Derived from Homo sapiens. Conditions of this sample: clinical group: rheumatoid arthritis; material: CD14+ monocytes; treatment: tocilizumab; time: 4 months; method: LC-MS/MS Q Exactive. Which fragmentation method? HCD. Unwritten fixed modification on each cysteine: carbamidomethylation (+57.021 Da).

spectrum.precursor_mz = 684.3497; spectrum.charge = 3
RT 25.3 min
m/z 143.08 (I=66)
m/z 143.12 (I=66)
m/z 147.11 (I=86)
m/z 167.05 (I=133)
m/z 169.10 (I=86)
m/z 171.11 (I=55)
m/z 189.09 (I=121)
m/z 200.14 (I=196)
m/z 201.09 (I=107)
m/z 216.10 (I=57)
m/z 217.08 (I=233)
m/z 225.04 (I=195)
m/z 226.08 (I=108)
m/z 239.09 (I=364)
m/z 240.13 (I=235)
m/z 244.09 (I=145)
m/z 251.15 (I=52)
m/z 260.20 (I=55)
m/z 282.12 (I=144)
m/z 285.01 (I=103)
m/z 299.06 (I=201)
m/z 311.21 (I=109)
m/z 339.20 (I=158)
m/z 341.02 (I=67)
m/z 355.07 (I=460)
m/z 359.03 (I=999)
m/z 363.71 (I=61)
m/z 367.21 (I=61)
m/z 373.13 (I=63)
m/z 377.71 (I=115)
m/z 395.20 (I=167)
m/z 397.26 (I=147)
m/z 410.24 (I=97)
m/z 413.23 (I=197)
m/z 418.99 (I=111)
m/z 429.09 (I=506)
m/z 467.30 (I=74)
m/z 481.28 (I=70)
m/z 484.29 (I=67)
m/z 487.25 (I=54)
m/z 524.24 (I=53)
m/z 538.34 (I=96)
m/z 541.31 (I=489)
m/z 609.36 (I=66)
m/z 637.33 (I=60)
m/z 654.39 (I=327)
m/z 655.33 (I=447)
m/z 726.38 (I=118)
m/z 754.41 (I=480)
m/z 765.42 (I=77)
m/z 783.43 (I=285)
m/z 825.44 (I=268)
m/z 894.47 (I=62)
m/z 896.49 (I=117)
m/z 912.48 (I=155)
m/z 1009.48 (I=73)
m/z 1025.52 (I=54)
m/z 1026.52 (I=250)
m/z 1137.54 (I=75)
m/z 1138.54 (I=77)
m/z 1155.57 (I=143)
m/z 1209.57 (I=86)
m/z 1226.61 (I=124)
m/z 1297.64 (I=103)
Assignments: 143.08 = internal AA; 143.12 = internal AV-CO; 147.11 = y1+; 169.10 = internal PA; 171.11 = internal AV; 189.09 = a2+; 200.14 = internal AK; 201.09 = internal EA; 216.10 = internal EN-CO; 217.08 = b2+; 226.08 = internal EN-H2O; 240.13 = internal PAA; 244.09 = internal EN; 251.15 = internal HI; 260.20 = y2+; 282.12 = internal GSH; 339.20 = internal PAAV; 373.13 = internal ENE; 377.71 = b8++; 395.20 = internal IGSH; 397.26 = y3+; 410.24 = internal PAAVA; 413.23 = b9++; 481.28 = internal PAAVAA; 484.29 = y4+; 541.31 = y5+; 637.33 = b7-H2O+; 654.39 = y6+; 655.33 = b7+; 754.41 = b8+; 765.42 = y7-H2O+; 783.43 = y7+; 825.44 = b9+; 894.47 = y8-H2O+; 912.48 = y8+; 1009.48 = y9-NH3+; 1025.52 = b11+; 1026.52 = y9+; 1137.54 = y10-H2O+; 1138.54 = y10-NH3+; 1155.57 = y10+; 1209.57 = y11-NH3+; 1226.61 = y11+; 1297.64 = y12+
Call: SEAKPAAVAAENEEIGSHIK, probability 0.99
Mods: none
Formula: C87H143N25O32
Calculated mass: 2050.0331 Da
Matched intensity: 62%
Backbone bonds with an ion: 14 of 19
Source protein: Talin-1 (TLN1, Q9Y490)
Protein positions: 1898-1917